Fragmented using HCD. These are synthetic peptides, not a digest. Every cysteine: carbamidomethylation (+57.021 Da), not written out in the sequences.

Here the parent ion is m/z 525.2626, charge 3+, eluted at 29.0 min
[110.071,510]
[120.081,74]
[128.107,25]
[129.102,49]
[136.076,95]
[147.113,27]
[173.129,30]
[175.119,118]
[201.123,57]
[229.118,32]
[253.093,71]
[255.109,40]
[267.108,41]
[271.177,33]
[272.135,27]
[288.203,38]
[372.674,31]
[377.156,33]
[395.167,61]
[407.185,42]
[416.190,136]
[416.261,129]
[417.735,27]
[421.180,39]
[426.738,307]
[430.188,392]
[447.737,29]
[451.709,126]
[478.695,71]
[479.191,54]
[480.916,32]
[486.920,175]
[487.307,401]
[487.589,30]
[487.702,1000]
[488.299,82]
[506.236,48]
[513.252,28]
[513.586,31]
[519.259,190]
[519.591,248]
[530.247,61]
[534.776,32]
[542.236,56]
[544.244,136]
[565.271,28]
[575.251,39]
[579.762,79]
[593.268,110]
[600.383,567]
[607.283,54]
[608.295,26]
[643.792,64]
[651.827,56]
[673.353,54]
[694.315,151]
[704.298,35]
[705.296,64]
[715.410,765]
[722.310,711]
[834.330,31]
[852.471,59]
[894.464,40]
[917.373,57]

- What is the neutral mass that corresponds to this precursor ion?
  By the relation M = (m/z − 1.00728) × 3, M is 1572.766 Da.

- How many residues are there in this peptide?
  Number of residues: 13.

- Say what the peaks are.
  175.12: y1 +R; 288.20: y2 +L; 416.26: y3 +Q; 600.38: y5 +LA; 715.41: y6 +D; 852.47: y7 +H; 426.74: y7^2; 534.78: y9^2 +SE; 651.83: y11^2 +SF; 486.92: y12^3 +R; 272.14: b2 +DR; 506.24: b4 +SF; 593.27: b5 +S; 722.31: b6 +E; 430.19: b7^2 +H; 487.70: b8^2 +D; 544.24: b9^2 +L; 579.76: b10^2 +A; 643.79: b11^2 +Q; 271.18: y2-NH3; 417.74: y7-H2O^2; 255.11: b2-NH3; 704.30: b6-H2O; 421.18: b7-H2O^2; 478.70: b8-H2O^2; 479.19: b8-NH3^2; 565.27: a5; 694.32: a6; 519.26: precursor-H2O^3; 519.59: precursor-NH3^3; 201.12: internal-DL-CO; 229.12: internal-DL; 253.09: internal-HD; 267.11: internal-EH; 110.07: immonium H; 120.08: immonium F

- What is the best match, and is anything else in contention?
  DRSFSEHDLAQLR
ID confidence: high, 99%